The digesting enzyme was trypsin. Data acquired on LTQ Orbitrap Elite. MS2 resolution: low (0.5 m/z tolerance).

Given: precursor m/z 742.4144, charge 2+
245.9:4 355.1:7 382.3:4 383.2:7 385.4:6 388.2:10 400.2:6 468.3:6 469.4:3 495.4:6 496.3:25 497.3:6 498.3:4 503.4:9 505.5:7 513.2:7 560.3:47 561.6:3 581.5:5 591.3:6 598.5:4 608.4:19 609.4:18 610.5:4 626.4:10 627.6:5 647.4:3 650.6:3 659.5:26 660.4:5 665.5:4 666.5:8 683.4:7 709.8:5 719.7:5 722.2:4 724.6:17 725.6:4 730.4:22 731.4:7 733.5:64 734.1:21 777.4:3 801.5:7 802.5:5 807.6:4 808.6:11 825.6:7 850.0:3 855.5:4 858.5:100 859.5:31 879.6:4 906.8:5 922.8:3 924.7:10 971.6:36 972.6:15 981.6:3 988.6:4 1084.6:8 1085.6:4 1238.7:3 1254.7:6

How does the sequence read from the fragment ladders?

From precursor m/z 742.4144 and charge 2+, the neutral mass comes to 1482.814 Da.

From the C-terminus, the y series, with water plus one proton (19.018) as its origin:
y ion 388.2: +369.2 = a gap (residues unknown)
y ion 503.4: +115.2 = D
y ion 560.3: +56.9 = G
y ion 659.5: +99.2 = V
y ion 730.4: +70.9 = A
y ion 801.5: +71.1 = A
y ion 858.5: +57.0 = G
y ion 971.6: +113.1 = L/I
y ion 1084.6: +113.0 = L/I
y ion 1254.7: +170.1 = possibly A + V, or G + L/I
Gap between the last y ion and the whole peptide (MH+): 229.1 = possibly D + N, or K/Q + T

b ladder, starting at 1.007 for a proton, read from the N-terminus:
b ion 400.2: +399.2 = a gap (residues unknown)
b ion 513.2: +113.0 = L/I
b ion 626.4: +113.2 = L/I
b ion 683.4: +57.0 = G
b ion 825.6: +142.2 = a gap consistent with A + A
b ion 924.7: +99.1 = V
b ion 981.6: +56.9 = G
b ion 1238.7: +257.1 = possibly A + W, or C(+57.02) + P, or E + K/Q, or R + T
MH+ minus water minus the last b ion: 227.1 = possibly A + R, or K/Q + V, or L/I + N

The complement of y 388.2 lies 142.1 from b 1238.7: a gap consistent with A + A

Putting the steps together: [gap 229.1][gap 170.1]LLGAAVGD[gap 142.1][gap 227.1]. This is not a full sequence. Any L could be I.

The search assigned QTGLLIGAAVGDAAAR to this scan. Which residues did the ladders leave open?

QT weighs 229.106, for the gap of 229.1.
GL weighs 170.106, for the gap of 170.1.
AA weighs 142.074, for the gap of 142.1.
AR weighs 227.138, for the gap of 227.1.
The peptide's calculated mass is 1482.815 Da.

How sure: high
Peak identities:
b4-H2O 382.3
b4-NH3 383.2
y4 388.2
b4 400.2
b5-H2O 495.4
b5-NH3 496.3
b5-NH3 iso1 497.3
y5 503.4
b5 513.2
y6 560.3
a6 598.5
b6-H2O 608.4
b6 626.4
y7 659.5
y7 iso1 660.4
b7-H2O 665.5
b7-NH3 666.5
b7 683.4
y8 730.4
y8 iso1 731.4
parent-H2O++ 733.5
y9 801.5
b9-H2O 807.6
b9-NH3 808.6
b9 825.6
y10 858.5
y10 iso1 859.5
b10 924.7
y11 971.6
y11 iso1 972.6
b11 981.6
y12 1084.6
y12 iso1 1085.6
b14 1238.7
y14 1254.7